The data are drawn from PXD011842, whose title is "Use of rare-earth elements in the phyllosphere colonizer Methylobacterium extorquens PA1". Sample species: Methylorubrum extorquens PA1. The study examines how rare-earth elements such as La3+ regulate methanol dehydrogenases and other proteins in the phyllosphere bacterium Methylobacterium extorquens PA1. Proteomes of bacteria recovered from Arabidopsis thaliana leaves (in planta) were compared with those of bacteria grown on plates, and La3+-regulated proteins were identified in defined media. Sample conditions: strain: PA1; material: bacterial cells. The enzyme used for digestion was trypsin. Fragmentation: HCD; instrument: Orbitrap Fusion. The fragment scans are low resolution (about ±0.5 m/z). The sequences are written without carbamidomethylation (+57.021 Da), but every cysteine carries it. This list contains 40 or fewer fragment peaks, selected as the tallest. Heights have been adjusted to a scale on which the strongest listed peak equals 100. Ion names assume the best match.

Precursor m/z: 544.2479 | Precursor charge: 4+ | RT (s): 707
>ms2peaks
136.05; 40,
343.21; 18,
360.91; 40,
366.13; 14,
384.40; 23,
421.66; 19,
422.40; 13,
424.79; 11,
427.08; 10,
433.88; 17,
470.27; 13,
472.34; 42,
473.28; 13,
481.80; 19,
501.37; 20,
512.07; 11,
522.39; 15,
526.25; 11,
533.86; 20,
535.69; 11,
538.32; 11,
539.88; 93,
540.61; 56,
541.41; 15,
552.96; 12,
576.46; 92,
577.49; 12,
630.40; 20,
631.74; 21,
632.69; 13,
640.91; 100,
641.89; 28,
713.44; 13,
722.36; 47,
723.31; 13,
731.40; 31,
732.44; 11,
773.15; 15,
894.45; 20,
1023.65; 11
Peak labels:
  472.34 y7++
  576.46 y9++ +AH
  640.91 y10++ +E
  722.36 y11++ +Y
  773.15 y12++ +T
  501.37 b5+
  630.40 b6+ +E
  731.40 b7+ +T
  894.45 b8+ +Y
  1023.65 b9+ +E
  713.44 b7-H2O+ or y11-H2O++
  539.88 precursor-H2O++++
  136.05 imm Y
  732.44 b7+ M+1
Interpretation: ASRGEETYEAHCTSTYRR, probability 0.90
Mods: only the fixed ones; Elemental formula: C88H136N30O33S; Calculated monoisotopic mass: 2172.9607 Da; Explained intensity: 55%; Backbone bonds with an ion: 6 of 17; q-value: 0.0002; Measured neutral mass: 2172.962 Da